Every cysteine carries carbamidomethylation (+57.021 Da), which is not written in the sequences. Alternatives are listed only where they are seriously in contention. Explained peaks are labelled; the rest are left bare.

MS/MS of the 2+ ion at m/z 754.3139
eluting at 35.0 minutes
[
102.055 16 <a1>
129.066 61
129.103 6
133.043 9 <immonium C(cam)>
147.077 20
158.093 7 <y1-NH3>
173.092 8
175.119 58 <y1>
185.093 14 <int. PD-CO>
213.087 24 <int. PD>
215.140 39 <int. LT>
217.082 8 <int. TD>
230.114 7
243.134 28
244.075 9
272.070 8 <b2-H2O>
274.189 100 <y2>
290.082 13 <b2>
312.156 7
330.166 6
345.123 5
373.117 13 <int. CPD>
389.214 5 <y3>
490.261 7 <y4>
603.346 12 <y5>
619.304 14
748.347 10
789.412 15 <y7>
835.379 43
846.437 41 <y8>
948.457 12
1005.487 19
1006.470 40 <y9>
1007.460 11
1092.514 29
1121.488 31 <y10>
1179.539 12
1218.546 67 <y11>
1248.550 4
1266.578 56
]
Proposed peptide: ECPDCGGELTDVR - 0.99
Formula: C58H94N18O25S2
Calculated mass: 1506.6079 Da
Mass error: +3.5 ppm
Share of listed intensity explained: 59%
Backbone bonds with an ion: 10 of 12
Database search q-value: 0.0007
From protein: Glycine--tRNA ligase (glyQS, A0AA87NR43)
Measured neutral mass: 1506.613 Da
Order not shown by the fragments: E1-C2, G7-E8
Likely interfering peptide: IESSSGLSESEIDR, charge 2, m/z 754.86; its peaks: b2 243.134, b3 330.166, y5 619.304, y6 748.347, y7 835.379, y9 1005.487, y10 1092.514, y12 1266.578

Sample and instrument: Recorded for this sample: organism: Treponema sp. T19; material: cell pellet. Digestion enzyme: trypsin. These spectra were measured on Q Exactive.